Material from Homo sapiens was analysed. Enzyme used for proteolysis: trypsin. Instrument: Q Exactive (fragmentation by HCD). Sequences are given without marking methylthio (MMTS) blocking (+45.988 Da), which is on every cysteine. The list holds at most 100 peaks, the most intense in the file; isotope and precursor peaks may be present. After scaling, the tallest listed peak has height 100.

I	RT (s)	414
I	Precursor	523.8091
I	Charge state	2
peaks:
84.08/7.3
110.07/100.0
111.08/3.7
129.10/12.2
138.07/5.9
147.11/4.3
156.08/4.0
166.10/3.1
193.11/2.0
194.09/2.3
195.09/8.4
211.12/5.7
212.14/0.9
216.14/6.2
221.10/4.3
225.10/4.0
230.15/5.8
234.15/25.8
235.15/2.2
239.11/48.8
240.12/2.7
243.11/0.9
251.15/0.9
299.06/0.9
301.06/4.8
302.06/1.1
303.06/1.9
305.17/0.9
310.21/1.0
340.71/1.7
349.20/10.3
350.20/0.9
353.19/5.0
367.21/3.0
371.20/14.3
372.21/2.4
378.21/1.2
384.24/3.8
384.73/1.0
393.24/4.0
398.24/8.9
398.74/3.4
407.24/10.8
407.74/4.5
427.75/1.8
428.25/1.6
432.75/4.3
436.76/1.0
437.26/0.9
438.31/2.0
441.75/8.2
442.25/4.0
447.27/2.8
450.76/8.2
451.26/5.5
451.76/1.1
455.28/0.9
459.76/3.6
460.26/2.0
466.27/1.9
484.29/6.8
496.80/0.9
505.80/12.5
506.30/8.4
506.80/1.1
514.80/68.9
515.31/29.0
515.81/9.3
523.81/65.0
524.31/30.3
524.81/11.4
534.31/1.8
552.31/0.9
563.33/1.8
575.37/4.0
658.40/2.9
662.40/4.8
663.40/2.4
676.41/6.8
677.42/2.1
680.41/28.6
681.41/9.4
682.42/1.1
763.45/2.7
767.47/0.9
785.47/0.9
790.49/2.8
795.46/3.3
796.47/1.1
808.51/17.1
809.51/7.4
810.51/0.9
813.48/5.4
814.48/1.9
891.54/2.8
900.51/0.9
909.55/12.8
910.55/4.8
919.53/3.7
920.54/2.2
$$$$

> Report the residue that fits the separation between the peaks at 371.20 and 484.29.
The spacing comes out at 113.09. That corresponds to leucine or isoleucine (L/I), residue mass 113.08.

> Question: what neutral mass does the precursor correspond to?
Result 1045.604 Da; calc: (m/z − 1.00728) × 2.

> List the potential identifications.
HTKPVIHSK
Match confidence: 99%
Other candidates: none in contention

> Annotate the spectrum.
* 84.08 = immonium K-NH3
* 110.07 = immonium H
* 111.08 = immonium H isotope
* 129.10 = y1-H2O
* 147.11 = y1
* 211.12 = a2
* 212.14 = int TK-H2O
* 216.14 = y2-H2O
* 221.10 = b2-H2O
* 225.10 = int HS
* 230.15 = int TK
* 234.15 = y2
* 235.15 = y2 isotope
* 239.11 = b2
* 240.12 = b2 isotope
* 251.15 = int IH
* 310.21 = int PVI
* 340.71 = y6^2+
* 349.20 = b3-H2O
* 350.20 = b3-H2O isotope
* 353.19 = y3-H2O
* 367.21 = b3
* 371.20 = y3
* 372.21 = y3 isotope
* 398.24 = b7-H2O^2+
* 398.74 = b7-H2O^2+ isotope
* 407.24 = b7^2+
* 407.74 = b7^2+ isotope
* 438.31 = int KPVI
* 441.75 = b8-H2O^2+
* 442.25 = b8-H2O^2+ isotope
* 447.27 = int PVIH
* 450.76 = b8^2+
* 451.26 = b8^2+ isotope
* 451.76 = b8^2+ 2nd isotope
* 455.28 = y8^2+
* 466.27 = y4-H2O
* 484.29 = y4
* 514.80 = prec-H2O^2+
* 515.31 = prec-H2O^2+ isotope
* 515.81 = prec-H2O^2+ 2nd isotope
* 523.81 = prec^2+
* 524.31 = prec^2+ isotope
* 524.81 = prec^2+ 2nd isotope
* 534.31 = int PVIHS
* 563.33 = b5
* 658.40 = b6-H2O
* 662.40 = y6-H2O
* 663.40 = y6-H2O isotope
* 676.41 = b6
* 677.42 = b6 isotope
* 680.41 = y6
* 681.41 = y6 isotope
* 682.42 = y6 2nd isotope
* 790.49 = y7-H2O
* 795.46 = b7-H2O
* 796.47 = b7-H2O isotope
* 808.51 = y7
* 809.51 = y7 isotope
* 810.51 = y7 2nd isotope
* 813.48 = b7
* 814.48 = b7 isotope
* 891.54 = y8-H2O
* 900.51 = b8
* 909.55 = y8
* 910.55 = y8 isotope